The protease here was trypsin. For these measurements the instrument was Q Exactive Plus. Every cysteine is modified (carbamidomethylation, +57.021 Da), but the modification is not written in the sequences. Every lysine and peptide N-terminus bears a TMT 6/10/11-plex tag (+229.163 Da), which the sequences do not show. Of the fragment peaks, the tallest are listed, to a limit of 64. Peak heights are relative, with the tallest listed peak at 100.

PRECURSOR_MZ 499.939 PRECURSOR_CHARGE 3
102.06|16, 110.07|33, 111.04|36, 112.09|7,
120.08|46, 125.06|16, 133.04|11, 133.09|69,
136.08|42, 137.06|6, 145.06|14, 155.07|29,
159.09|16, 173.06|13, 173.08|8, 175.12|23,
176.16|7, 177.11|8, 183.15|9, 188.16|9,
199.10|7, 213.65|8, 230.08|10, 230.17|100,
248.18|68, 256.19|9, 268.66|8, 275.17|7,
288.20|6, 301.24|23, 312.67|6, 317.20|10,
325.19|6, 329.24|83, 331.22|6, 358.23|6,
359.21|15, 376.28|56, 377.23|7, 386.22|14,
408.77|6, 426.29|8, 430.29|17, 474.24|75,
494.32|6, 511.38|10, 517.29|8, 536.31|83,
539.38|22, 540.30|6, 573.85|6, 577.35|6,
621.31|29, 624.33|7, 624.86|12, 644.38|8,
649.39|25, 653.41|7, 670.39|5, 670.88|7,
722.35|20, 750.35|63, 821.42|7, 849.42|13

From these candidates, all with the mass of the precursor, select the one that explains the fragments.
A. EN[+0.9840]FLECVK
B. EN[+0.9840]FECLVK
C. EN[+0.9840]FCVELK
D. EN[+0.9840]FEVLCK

D

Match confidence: 0.99
Interpreted peaks: 230.17: cleaved tag, 536.31: y2, 474.24: b2, 750.35: b4, 376.28: y1, 120.08: immonium F, 621.31: b3, 649.39: y3, 722.35: a4, 102.06: immonium E, 359.21: b1, 849.42: b5, 133.04: immonium C(cam), 268.66: y2^2, 821.42: a5, 331.22: a1